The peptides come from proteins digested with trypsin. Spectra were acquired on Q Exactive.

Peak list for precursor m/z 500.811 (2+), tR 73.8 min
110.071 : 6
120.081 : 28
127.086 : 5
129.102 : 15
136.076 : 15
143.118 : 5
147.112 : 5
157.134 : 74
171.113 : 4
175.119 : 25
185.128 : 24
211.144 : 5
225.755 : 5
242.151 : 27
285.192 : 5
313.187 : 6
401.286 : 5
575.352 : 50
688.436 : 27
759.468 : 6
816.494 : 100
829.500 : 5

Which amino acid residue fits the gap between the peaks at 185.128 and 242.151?
The observed gap, 57.023, agrees with the residue mass of glycine (G), 57.021.

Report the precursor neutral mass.
M = (m/z − 1.00728) × 2 = 999.607 Da.

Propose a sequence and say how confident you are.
{"ALGAISSLIR": "99%"}

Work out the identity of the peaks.
y1 = 175.119; y3 = 401.286; y5 = 575.352; y6 = 688.436; y7 = 759.468; y8 = 816.494; b2 = 185.128; b3 = 242.151; b4 = 313.187; a2 = 157.134; a4 = 285.192; internal LG-28 = 143.118; internal LG = 171.113